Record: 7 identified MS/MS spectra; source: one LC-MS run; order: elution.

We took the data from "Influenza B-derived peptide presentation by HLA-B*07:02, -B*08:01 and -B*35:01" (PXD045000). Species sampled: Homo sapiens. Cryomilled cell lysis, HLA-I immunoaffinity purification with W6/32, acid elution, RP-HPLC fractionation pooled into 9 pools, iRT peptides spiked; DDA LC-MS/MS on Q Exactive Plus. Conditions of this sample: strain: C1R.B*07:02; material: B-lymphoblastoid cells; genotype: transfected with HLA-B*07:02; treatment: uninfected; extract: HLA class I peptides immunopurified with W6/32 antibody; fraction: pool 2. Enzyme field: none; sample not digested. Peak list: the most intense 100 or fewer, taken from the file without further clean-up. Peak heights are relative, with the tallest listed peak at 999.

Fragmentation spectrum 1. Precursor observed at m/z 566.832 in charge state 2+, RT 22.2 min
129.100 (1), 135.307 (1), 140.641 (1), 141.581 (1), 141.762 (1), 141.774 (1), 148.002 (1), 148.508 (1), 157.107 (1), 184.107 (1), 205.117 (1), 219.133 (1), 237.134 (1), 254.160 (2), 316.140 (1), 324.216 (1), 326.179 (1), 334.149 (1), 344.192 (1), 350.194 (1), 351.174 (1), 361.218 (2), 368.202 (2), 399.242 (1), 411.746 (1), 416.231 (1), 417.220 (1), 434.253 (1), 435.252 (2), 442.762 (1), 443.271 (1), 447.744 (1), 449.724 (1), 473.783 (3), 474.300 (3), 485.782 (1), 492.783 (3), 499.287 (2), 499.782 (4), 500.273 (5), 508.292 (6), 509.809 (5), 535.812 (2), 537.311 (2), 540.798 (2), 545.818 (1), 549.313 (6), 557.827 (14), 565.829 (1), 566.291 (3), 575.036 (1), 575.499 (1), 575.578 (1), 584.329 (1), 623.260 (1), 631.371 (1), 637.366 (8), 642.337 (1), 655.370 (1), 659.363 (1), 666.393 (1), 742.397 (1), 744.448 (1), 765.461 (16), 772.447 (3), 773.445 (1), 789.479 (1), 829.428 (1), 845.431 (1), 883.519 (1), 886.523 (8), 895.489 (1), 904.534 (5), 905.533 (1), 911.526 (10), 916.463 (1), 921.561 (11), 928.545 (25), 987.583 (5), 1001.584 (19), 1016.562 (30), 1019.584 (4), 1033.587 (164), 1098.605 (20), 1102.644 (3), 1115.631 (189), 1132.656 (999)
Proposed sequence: NPRKYLRSV
ID confidence: probable
Formula: C50H85N17O13
Calculated mass: 1131.6513 Da
Explained peaks:
- 184.107: a2
- 205.117: y2
- 344.192: y3-NH3
- 350.194: b3-H2O
- 351.174: b3-NH3
- 361.218: y3
- 368.202: b3
- 474.300: y4
- 499.287: b8-H2O 2+
- 499.782: b8-NH3 2+
- 508.292: b8 2+
- 509.809: y8 2+
- 557.827: parent-H2O 2+
- 631.371: a5
- 637.366: y5
- 642.337: b5-NH3
- 659.363: b5
- 744.448: a6
- 765.461: y6
- 772.447: b6
- 773.445: b6 13C
- 904.534: y7-NH3
- 905.533: y7-NH3 13C
- 911.526: b7-NH3
- 921.561: y7
- 928.545: b7
- 1001.584: y8-NH3
- 1132.656: parent

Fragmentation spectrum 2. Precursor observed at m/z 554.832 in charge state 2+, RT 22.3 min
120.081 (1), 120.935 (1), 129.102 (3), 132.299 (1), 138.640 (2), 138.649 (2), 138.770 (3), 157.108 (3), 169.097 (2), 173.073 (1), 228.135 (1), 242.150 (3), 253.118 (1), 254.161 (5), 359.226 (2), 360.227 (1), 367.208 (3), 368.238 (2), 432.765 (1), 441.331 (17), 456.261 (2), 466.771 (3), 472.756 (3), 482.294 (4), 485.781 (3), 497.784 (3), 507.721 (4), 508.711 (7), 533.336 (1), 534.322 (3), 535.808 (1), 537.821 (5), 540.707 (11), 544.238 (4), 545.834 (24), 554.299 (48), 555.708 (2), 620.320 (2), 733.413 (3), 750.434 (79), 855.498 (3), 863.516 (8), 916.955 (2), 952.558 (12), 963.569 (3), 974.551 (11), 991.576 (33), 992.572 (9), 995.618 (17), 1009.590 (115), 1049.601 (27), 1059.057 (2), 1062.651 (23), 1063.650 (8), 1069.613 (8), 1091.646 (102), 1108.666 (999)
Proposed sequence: RPRKPDLQV
ID confidence: probable
Formula: C48H85N17O13
Calculated mass: 1107.6513 Da
Explained peaks:
- 228.135: y2-H2O
- 254.161: b2
- 359.226: y3
- 367.208: b6-NH3 2+
- 545.834: parent-H2O 2+
- 733.413: b6-NH3
- 750.434: b6
- 855.498: y7
- 863.516: b7
- 952.558: y8
- 974.551: b8-NH3
- 991.576: b8
- 992.572: b8 13C
- 1108.666: parent

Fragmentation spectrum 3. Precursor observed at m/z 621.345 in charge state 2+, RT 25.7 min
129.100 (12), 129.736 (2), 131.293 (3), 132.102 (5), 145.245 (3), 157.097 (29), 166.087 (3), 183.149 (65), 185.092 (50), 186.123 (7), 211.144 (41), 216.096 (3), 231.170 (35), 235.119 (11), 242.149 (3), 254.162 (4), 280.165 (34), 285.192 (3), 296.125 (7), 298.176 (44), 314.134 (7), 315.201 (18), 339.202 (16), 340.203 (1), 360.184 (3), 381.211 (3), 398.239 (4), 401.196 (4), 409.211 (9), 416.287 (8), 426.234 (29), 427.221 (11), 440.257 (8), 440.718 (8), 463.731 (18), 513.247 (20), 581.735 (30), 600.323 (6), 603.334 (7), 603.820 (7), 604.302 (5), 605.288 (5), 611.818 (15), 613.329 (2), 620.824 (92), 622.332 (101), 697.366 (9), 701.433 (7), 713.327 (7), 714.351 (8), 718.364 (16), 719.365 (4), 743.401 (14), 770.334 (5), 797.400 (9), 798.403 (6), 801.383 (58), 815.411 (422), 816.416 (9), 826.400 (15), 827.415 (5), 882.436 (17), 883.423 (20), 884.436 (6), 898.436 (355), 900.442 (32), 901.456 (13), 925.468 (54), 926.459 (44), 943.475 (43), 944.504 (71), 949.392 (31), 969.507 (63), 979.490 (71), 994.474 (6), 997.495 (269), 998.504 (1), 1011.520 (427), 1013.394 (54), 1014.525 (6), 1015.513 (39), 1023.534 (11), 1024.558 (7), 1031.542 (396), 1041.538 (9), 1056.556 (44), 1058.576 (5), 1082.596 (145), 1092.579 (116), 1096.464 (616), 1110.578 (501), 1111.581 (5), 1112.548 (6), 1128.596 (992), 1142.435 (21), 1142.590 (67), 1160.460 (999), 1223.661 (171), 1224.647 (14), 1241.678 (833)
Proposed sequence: LPSENREGKVL
ID confidence: secure
Formula: C53H92N16O18
Calculated mass: 1240.6776 Da
Explained peaks:
- 132.102: y1
- 183.149: a2
- 211.144: b2
- 231.170: y2
- 280.165: b3-H2O
- 285.192: GKV internal
- 296.125: PSE-H2O internal
- 298.176: b3
- 314.134: PSE internal
- 409.211: b4-H2O
- 416.287: y4
- 427.221: b4
- 697.366: b6
- 701.433: y6
- 798.403: a7
- 826.400: b7
- 883.423: b8
- 944.504: y8
- 1011.520: b9
- 1014.525: y9-NH3
- 1031.542: y9
- 1082.596: a10
- 1092.579: b10-H2O
- 1110.578: b10
- 1111.581: b10 13C
- 1128.596: y10
- 1241.678: parent

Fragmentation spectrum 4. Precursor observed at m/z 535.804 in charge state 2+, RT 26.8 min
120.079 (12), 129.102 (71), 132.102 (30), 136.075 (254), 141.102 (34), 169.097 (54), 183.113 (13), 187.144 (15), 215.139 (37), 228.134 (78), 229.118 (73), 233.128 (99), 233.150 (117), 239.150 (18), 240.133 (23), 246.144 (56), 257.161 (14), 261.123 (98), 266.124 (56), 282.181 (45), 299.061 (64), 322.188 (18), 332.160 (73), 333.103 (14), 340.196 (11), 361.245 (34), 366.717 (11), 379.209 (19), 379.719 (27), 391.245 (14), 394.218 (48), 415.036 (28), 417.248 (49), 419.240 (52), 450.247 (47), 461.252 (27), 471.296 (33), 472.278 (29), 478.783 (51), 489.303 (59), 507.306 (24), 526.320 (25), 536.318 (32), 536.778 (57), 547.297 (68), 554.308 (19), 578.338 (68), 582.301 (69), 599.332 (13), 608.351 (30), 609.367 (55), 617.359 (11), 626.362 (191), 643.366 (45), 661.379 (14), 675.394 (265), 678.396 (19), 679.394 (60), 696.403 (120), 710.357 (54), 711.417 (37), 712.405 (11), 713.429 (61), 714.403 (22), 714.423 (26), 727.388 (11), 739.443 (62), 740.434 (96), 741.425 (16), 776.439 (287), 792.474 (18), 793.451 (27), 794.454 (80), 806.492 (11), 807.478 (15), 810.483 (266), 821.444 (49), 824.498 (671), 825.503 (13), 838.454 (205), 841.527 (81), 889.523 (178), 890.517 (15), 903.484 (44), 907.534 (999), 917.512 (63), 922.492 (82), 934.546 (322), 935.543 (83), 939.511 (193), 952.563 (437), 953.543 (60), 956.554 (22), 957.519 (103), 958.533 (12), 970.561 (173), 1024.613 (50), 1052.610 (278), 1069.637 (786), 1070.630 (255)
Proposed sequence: YPALHQKTL
ID confidence: secure
Formula: C50H79N13O13
Calculated mass: 1069.5920 Da
Explained peaks:
- 132.102: y1
- 136.075: Imm-Y
- 215.139: y2-H2O
- 233.128: a2
- 233.150: y2
- 261.123: b2
- 282.181: PAL internal
- 322.188: ALH internal
- 332.160: b3
- 361.245: y3
- 379.209: LHQ internal
- 394.218: HQK internal
- 419.240: PALH internal
- 450.247: ALHQ internal
- 461.252: b8-H2O 2+
- 471.296: y4-H2O
- 472.278: y4-NH3
- 489.303: y4
- 507.306: LHQK internal
- 547.297: PALHQ internal
- 554.308: a5
- 582.301: b5
- 608.351: y5-H2O
- 626.362: y5
- 675.394: PALHQK internal
- 710.357: b6
- 739.443: y6
- 792.474: y7-H2O
- 793.451: y7-NH3
- 810.483: y7
- 838.454: b7
- 889.523: y8-H2O
- 907.534: y8
- 939.511: b8
Further peaks fit a co-eluting peptide: LPRELSKQV/2 at m/z 535.32, with y2 246.144, b5 609.367, b6 696.403, b7 824.498, b8 952.563, y8 956.554

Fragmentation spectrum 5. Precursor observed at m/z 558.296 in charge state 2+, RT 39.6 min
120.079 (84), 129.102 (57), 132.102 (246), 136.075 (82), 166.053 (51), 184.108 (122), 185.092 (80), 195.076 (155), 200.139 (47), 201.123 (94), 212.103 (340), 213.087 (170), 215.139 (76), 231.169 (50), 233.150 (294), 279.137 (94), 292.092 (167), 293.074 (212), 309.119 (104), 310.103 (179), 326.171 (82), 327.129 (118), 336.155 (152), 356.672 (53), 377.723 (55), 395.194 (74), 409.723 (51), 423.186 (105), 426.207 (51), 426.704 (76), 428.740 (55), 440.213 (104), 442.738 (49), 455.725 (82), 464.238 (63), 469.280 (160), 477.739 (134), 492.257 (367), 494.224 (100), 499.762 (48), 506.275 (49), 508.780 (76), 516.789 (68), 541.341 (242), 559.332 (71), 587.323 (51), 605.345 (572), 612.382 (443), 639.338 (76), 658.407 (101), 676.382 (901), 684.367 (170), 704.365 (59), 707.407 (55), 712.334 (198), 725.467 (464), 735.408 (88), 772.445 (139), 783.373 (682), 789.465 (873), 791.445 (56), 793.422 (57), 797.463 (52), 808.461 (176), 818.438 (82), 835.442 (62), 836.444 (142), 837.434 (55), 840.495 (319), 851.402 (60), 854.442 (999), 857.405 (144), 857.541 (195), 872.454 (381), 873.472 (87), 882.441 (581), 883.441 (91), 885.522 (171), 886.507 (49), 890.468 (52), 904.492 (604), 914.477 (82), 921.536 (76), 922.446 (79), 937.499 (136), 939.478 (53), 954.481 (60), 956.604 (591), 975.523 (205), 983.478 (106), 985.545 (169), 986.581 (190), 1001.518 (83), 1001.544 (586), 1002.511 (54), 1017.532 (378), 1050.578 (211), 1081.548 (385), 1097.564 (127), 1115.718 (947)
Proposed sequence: NPDLALRM(+15.99)AV
ID confidence: secure
Formula: C47H82N14O15S
Calculated mass: 1114.5805 Da
Explained peaks:
- 184.108: a2
- 195.076: b2-NH3
- 212.103: b2
- 309.119: b3-H2O
- 310.103: b3-NH3
- 326.171: PDL internal
- 327.129: b3
- 336.155: y3
- 423.186: b4-NH3
- 440.213: b4
- 455.725: b8-NH3 2+
- 464.238: b8 2+
- 492.257: y4
- 494.224: b5-NH3
- 499.762: b9 2+
- 541.341: y5-CH4SO
- 605.345: y5
- 612.382: y6-CH4SO
- 676.382: y6
- 725.467: y7-CH4SO
- 772.445: y7-NH3
- 789.465: y7
- 840.495: y8-CH4SO
- 904.492: y8
- 1001.544: y9

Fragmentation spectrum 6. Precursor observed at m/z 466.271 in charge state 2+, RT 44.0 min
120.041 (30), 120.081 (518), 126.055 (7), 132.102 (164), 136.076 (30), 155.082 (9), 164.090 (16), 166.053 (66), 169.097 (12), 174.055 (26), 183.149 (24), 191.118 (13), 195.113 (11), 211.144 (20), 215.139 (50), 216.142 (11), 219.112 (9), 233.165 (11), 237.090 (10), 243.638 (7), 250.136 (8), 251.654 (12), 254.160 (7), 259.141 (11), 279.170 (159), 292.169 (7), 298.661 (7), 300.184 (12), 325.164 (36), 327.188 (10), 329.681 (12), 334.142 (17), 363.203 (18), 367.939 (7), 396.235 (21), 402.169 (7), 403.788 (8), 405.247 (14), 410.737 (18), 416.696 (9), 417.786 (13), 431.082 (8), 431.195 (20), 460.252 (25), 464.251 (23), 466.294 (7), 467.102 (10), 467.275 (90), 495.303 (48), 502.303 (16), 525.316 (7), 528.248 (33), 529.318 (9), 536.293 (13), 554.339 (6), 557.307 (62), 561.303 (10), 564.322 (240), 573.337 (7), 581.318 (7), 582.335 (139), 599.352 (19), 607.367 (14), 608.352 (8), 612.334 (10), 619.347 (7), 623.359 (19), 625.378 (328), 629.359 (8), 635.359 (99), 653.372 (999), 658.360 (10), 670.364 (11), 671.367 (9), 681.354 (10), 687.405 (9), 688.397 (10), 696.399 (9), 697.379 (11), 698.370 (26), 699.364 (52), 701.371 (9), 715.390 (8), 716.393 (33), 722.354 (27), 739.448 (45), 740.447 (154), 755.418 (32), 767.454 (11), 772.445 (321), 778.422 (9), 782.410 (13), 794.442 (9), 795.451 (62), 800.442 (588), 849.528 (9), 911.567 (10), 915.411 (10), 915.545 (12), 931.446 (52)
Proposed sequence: RPAAVSAFL
ID confidence: secure
Formula: C43H70N12O11
Calculated mass: 930.5287 Da
Explained peaks:
- 120.081: Imm-F
- 132.102: y1
- 169.097: PA internal
- 191.118: AF-CO internal
- 219.112: AF internal
- 254.160: b2
- 279.170: y2
- 327.188: b7 2+
- 396.235: b4
- 495.303: b5
- 554.339: a6
- 564.322: b6-H2O
- 582.335: b6
- 625.378: a7
- 635.359: b7-H2O
- 653.372: b7
- 772.445: a8
- 800.442: b8
Further peaks fit a co-eluting peptide: IPPPPPPAM(+15.99)/2 at m/z 466.75, with y1 166.053, b2 211.144, y2 237.090, y3 334.142, b4 405.247, y4 431.195, b5 502.303, y5 528.248, b6 599.352, y7 722.354

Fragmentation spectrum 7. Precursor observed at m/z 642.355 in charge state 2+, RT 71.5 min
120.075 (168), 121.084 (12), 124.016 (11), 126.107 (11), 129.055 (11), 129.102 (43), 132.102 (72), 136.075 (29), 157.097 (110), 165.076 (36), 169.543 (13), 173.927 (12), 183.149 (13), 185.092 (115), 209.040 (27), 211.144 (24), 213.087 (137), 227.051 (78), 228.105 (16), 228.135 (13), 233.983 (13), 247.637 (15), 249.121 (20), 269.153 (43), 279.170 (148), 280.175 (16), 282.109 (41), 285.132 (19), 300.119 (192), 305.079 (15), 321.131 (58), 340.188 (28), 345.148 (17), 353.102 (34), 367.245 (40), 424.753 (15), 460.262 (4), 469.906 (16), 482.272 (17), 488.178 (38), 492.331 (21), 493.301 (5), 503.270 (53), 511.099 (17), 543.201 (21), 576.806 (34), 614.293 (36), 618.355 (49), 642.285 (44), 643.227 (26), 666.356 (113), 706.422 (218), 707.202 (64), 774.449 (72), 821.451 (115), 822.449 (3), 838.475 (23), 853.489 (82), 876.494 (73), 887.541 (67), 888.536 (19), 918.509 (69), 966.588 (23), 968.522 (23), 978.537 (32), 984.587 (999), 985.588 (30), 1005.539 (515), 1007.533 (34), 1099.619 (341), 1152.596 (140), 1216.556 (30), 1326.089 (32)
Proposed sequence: SPDPLRPLEFL
ID confidence: secure
Formula: C60H94N14O17
Calculated mass: 1282.6921 Da
Explained peaks:
- 132.102: y1
- 157.097: a2
- 183.149: PL-CO internal
- 185.092: b2
- 211.144: PL internal
- 213.087: PD internal
- 279.170: y2
- 280.175: y2 13C
- 282.109: b3-H2O
- 300.119: b3
- 340.188: PLE internal
- 367.245: PLR internal
- 482.272: DPLR internal
- 503.270: b9 2+
- 576.806: b10 2+
- 618.355: y5
- 666.356: b6
- 706.422: PLRPLE internal
- 774.449: y6
- 876.494: b8
- 887.541: y7
- 966.588: y8-H2O
- 984.587: y8
- 985.588: y8 13C
- 1005.539: b9
- 1099.619: y9
- 1152.596: b10